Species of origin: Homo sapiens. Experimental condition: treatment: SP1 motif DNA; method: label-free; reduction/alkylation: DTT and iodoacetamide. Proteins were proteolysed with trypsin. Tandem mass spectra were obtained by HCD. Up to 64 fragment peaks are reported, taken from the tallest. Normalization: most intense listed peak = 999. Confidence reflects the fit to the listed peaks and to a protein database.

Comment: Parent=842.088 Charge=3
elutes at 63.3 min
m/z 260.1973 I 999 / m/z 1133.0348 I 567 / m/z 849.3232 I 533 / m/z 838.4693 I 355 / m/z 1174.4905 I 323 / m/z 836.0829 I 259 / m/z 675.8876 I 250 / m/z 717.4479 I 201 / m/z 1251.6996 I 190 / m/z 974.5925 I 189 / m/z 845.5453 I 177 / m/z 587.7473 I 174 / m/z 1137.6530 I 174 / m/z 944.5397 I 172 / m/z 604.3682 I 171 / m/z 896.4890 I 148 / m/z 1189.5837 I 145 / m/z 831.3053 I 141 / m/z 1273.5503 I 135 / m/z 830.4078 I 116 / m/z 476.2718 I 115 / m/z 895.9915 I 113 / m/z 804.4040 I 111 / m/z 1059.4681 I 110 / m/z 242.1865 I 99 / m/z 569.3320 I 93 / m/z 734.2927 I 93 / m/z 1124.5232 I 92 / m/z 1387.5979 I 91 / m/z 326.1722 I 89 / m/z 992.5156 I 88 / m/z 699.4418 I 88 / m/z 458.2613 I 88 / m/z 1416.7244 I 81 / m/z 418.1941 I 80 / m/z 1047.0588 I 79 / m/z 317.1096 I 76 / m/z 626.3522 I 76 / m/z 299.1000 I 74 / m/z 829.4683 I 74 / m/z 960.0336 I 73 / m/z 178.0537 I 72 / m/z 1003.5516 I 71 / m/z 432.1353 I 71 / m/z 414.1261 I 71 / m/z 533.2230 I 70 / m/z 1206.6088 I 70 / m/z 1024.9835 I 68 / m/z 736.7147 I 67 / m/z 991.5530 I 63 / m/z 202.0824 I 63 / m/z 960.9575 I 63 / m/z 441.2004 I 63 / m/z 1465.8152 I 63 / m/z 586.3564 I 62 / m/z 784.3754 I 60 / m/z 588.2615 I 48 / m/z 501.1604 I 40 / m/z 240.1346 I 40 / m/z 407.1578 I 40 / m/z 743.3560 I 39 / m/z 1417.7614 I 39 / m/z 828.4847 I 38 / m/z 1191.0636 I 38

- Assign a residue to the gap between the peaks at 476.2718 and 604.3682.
  For a gap of 128.0964, the match is lysine (K), with residue mass 128.0950.

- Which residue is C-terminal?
  Lysine (K).

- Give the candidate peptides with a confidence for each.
  GGSDDSSKDPIDVNYEKLKTDIK 99%

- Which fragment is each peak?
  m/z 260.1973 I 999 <y2> / m/z 1133.0348 I 567 <b21 2+> / m/z 849.3232 I 533 <b9> / m/z 838.4693 I 355 <y14 2+> / m/z 1174.4905 I 323 <b12> / m/z 836.0829 I 259 <prec-H2O 3+> / m/z 675.8876 I 250 <y11 2+> / m/z 717.4479 I 201 <y6> / m/z 1251.6996 I 190 <y10> / m/z 974.5925 I 189 <y8> / m/z 845.5453 I 177 <y7> / m/z 587.7473 I 174 <b12 2+> / m/z 1137.6530 I 174 <y9> / m/z 944.5397 I 172 <none> / m/z 604.3682 I 171 <y5> / m/z 896.4890 I 148 <y15 2+ M+1> / m/z 1189.5837 I 145 <b22 2+> / m/z 831.3053 I 141 <b9-H2O> / m/z 1273.5503 I 135 <b13> / m/z 830.4078 I 116 <none> / m/z 476.2718 I 115 <y4> / m/z 895.9915 I 113 <y15 2+> / m/z 804.4040 I 111 <none> / m/z 1059.4681 I 110 <b11> / m/z 242.1865 I 99 <y2-H2O> / m/z 569.3320 I 93 <y9 2+> / m/z 734.2927 I 93 <b8> / m/z 1124.5232 I 92 <b21-NH3 2+> / m/z 1387.5979 I 91 <b14> / m/z 326.1722 I 89 <internal DPI> / m/z 992.5156 I 88 <none> / m/z 699.4418 I 88 <y6-H2O> / m/z 458.2613 I 88 <y4-H2O> / m/z 1416.7244 I 81 <none> / m/z 418.1941 I 80 <internal DSSK> / m/z 1047.0588 I 79 <y18 2+> / m/z 317.1096 I 76 <b4> / m/z 626.3522 I 76 <y10 2+> / m/z 299.1000 I 74 <b4-H2O> / m/z 829.4683 I 74 <y14-H2O 2+> / m/z 960.0336 I 73 <y16 2+> / m/z 178.0537 I 72 <none> / m/z 1003.5516 I 71 <y17 2+> / m/z 432.1353 I 71 <b5> / m/z 414.1261 I 71 <b5-H2O> / m/z 533.2230 I 70 <none> / m/z 1206.6088 I 70 <none> / m/z 1024.9835 I 68 <b19 2+> / m/z 736.7147 I 67 <none> / m/z 991.5530 I 63 <none> / m/z 202.0824 I 63 <b3> / m/z 960.9575 I 63 <b18 2+> / m/z 441.2004 I 63 <internal DPID> / m/z 1465.8152 I 63 <y12> / m/z 586.3564 I 62 <y5-H2O> / m/z 784.3754 I 60 <none> / m/z 588.2615 I 48 <none> / m/z 501.1604 I 40 <b6-H2O> / m/z 240.1346 I 40 <none> / m/z 407.1578 I 40 <internal NYE> / m/z 743.3560 I 39 <none> / m/z 1417.7614 I 39 <none> / m/z 828.4847 I 38 <none> / m/z 1191.0636 I 38 <none>

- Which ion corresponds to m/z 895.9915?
  Peak m/z 895.9915 -> y15 2+: the last 15 residues (DPIDVNYEKLKTDIK), charge 2+.

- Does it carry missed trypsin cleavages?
  The missed-cleavage count is 3, with no cut after K8, K17 and K19.

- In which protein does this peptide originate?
  Poly [ADP-ribose] polymerase 1 (PARP1, P09874), residues 780 to 802.